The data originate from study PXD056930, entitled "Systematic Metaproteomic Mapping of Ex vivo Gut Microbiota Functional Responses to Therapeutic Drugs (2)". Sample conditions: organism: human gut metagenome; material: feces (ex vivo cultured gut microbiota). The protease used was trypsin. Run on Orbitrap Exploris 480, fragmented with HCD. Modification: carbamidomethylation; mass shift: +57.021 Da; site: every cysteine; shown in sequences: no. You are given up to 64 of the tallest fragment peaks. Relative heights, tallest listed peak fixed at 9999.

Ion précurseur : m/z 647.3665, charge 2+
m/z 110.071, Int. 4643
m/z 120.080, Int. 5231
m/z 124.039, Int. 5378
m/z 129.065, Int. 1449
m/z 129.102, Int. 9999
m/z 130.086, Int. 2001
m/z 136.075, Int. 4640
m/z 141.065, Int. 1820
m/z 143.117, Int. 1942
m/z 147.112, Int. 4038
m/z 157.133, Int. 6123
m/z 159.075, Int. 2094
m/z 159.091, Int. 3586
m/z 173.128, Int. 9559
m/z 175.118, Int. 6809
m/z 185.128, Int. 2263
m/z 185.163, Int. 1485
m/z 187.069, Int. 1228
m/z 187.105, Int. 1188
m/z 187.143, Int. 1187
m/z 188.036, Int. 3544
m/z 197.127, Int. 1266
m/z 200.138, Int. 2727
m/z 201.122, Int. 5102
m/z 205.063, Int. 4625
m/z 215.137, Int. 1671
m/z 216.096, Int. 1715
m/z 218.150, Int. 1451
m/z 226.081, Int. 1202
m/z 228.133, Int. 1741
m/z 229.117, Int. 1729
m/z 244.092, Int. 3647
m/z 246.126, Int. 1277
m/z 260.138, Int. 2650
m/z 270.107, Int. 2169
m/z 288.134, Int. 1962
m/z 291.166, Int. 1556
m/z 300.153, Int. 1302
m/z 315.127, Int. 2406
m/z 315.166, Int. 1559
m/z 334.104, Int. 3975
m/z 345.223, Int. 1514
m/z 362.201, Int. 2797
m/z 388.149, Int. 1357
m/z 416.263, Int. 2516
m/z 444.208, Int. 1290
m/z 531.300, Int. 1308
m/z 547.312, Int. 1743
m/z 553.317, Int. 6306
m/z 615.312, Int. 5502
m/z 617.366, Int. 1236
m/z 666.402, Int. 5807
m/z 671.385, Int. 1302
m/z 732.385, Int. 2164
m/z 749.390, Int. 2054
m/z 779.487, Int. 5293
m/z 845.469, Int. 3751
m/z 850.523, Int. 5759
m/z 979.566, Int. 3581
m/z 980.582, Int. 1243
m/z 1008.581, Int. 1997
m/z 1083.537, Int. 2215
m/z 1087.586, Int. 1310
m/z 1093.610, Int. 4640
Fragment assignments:
m/z 175.118: y_1
m/z 345.223: y_3
m/z 416.263: y_4
m/z 553.317: y_5
m/z 666.402: y_6
m/z 779.487: y_7
m/z 850.523: y_8
m/z 979.566: y_9
m/z 1093.610: y_10
m/z 547.312: y_10++
m/z 201.122: b_2
m/z 315.166: b_3
m/z 444.208: b_4
m/z 173.128: a_2
m/z 315.127: internal NEA
m/z 110.071: H immonium
Plausible peptides:
#1 SLNEALIHAGIR (confidence 99%)
Formula: C56H96N18O17
Precursor mass error: -1.3 ppm
Bonds covered: 9 of 11
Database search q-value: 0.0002
Likely co-fragmented peptide: GM[+15.9949]EILDAAIAGSK [z=2] - y_1 147.112, b_2 205.063, y_3 291.166, b_3 334.104, y_4 362.201, y_8 732.385, y_9 845.469